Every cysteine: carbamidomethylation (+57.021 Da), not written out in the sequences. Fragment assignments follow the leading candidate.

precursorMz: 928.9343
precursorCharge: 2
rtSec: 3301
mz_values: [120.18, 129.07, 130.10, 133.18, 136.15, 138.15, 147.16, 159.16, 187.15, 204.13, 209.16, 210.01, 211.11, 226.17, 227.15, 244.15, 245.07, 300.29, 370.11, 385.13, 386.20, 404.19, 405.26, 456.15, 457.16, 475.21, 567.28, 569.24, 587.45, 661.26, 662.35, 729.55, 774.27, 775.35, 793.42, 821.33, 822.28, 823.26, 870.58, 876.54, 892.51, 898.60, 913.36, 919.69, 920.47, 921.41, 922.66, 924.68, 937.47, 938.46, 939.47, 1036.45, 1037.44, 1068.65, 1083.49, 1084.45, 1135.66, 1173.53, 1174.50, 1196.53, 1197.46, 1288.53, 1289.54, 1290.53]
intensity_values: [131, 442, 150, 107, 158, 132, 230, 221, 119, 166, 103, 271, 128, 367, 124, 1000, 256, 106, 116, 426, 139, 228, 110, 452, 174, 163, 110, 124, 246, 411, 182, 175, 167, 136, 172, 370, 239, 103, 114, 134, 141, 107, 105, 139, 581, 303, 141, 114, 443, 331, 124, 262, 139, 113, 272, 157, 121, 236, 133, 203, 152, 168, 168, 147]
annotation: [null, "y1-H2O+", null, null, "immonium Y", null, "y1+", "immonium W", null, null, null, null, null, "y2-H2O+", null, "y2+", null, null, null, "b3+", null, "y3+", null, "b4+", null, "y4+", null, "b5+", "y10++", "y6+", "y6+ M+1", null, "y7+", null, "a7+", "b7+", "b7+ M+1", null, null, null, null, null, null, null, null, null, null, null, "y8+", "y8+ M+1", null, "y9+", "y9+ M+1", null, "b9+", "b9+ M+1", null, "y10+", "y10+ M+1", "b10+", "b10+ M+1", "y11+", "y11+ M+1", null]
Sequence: [-17.0265]-QSWAIDHVYIGEACPK
Confidence: 99%
Mods: cyclisation to pyroglutamate on the N-terminus
Elemental formula: C84H121N21O25S
Monoisotopic mass: 1855.8563 Da
Backbone bonds with an ion: 12 of 15
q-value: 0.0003
From protein: Reelin (RELN, P78509)
Protein positions: 3218-3233
Species: Homo sapiens
Precursor neutral mass: 1855.854 Da
Order taken from the database: Q1-W3, G11-E12

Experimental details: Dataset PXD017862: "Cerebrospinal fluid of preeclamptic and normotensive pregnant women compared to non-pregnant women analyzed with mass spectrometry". The sample was obtained from Homo sapiens. The sample: material: cerebrospinal fluid. The proteins had been digested by trypsin. Instrument: Orbitrap Fusion Lumos; fragmentation: HCD. Low-resolution MS/MS; allow 0.5 m/z on fragment masses.